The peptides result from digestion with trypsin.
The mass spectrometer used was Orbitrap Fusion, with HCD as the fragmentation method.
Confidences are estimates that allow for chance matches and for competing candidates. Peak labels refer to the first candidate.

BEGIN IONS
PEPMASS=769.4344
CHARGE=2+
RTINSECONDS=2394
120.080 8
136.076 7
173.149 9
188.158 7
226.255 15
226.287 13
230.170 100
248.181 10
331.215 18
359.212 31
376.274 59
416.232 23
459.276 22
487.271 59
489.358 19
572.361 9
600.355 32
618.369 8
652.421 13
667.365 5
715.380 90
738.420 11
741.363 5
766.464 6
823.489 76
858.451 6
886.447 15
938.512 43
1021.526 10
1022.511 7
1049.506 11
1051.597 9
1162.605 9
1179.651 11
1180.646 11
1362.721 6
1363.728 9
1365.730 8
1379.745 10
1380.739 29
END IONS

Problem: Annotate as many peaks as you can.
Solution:
376.274 → y1+
489.358 → y2+
652.421 → y3+
766.464 → y4+
823.489 → y5+
938.512 → y6+
1051.597 → y7+
1179.651 → y9+
359.212 → b1+
416.232 → b2+
487.271 → b3+
600.355 → b4+
715.380 → b5+
886.447 → b7+
1049.506 → b8+
331.215 → a1+
459.276 → a3+
572.361 → a4+
858.451 → a7+
136.076 → Y immonium
230.170 → cleaved tag
1180.646 → y9+ isotope

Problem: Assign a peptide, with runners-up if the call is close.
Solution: [+229.1629]-EGALN[+0.9840]GNYLK[+229.1629]
How sure: 99%
Could also be: nothing close

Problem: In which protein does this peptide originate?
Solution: Formin-binding protein 4 (FNBP4, Q8N3X1), residues 570 to 579.